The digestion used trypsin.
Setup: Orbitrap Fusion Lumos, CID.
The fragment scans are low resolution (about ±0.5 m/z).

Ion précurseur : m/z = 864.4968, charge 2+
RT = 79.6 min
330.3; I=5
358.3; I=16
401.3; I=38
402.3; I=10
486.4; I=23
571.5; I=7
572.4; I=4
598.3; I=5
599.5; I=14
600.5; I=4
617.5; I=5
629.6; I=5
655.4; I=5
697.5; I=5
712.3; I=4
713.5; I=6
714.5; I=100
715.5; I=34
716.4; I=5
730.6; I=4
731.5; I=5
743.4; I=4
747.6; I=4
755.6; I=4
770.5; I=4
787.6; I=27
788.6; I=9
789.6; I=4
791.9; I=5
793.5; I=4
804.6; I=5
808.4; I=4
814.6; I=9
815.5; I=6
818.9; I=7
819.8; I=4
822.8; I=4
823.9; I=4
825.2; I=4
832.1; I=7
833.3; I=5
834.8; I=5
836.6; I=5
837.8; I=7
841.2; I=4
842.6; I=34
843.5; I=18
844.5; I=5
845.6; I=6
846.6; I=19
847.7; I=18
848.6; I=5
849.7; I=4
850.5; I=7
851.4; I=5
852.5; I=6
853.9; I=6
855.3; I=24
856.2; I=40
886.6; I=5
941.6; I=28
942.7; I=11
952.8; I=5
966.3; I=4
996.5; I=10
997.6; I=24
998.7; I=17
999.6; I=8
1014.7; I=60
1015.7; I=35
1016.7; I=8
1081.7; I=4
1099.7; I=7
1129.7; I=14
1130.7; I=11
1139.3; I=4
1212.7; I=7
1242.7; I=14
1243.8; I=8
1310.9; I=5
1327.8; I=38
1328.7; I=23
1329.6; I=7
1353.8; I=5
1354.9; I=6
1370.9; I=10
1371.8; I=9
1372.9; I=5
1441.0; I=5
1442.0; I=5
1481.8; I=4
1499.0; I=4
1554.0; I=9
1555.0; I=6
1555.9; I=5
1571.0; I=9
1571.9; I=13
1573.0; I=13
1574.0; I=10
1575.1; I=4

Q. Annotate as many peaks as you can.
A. 401.3 y3 +LLR, 629.6 y5 +LD, 730.6 y6 +T, 787.6 y7 +G, 886.6 y8 +V, 1014.7 y9 +Q, 1129.7 y10 +D, 1242.7 y11 +L, 1370.9 y12 +Q, 358.3 b1 +(tmt)-Q, 486.4 b2 +Q, 599.5 b3 +L, 714.5 b4 +D, 842.6 b5 +Q, 941.6 b6 +V, 1099.7 b8 +GT, 1212.7 b9 +L, 1327.8 b10 +D, 1441.0 b11 +L, 1554.0 b12 +L, 713.5 y6-NH3, 770.5 y7-NH3, 997.6 y9-NH3, 1353.8 y12-NH3, 697.5 b4-NH3, 1081.7 b8-H2O, 330.3 a1, 571.5 a3, 814.6 a5, 855.3 p-H2O^2, 402.3 y3+i, 600.5 b3+i, 715.5 b4+i, 788.6 y7+i, 843.5 b5+i, 942.7 b6+i, 1015.7 y9+i, 1130.7 y10+i, 1243.8 y11+i, 1328.7 b10+i, 1371.8 y12+i, 1442.0 b11+i, 1555.0 b12+i

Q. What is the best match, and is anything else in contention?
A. (tmt)-QQLDQVGTLDLLR (99%)

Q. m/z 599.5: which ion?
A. At m/z 599.5 the ion is b3, which denotes the first 3 residues (QQL), charge 1+.

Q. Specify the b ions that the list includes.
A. b1, b2, b3, b4, b5, b6, b8, b9, b10, b11 and b12.